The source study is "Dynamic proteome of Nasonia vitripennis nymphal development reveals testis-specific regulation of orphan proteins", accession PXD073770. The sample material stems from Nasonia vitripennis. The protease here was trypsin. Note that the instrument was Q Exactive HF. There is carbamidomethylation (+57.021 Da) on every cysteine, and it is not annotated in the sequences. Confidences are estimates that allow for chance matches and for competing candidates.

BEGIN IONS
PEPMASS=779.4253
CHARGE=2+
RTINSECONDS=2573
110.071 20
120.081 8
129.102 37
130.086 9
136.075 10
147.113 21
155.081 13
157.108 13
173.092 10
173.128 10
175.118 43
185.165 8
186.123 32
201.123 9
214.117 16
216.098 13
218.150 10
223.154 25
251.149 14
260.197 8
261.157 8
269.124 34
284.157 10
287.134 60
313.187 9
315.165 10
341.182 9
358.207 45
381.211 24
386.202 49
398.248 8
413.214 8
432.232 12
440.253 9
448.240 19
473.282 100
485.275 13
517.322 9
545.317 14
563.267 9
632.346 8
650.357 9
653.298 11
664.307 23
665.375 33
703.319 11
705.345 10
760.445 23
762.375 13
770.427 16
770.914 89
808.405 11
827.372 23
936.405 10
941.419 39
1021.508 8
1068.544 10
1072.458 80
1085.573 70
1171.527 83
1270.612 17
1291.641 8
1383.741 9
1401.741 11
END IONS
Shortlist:
* RGPLIVYGNDQGIR (prob. 90%)
Molecular formula: C68H112N22O20
Error: -4.0 ppm
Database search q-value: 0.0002
Neutral mass: 1556.836 Da
Order not fixed by the main ion series: G2-I5, V6-D10, Q11-I13
Assignments: 175.118 y1, 473.282 y4, 1021.508 y9, 1401.741 y13, 1085.573 b10, 1383.741 b13, 157.108 y1-H2O, 1068.544 b10-NH3, 770.427 precursor-H2O^2+, 770.914 precursor-NH3^2+, 136.075 Y immonium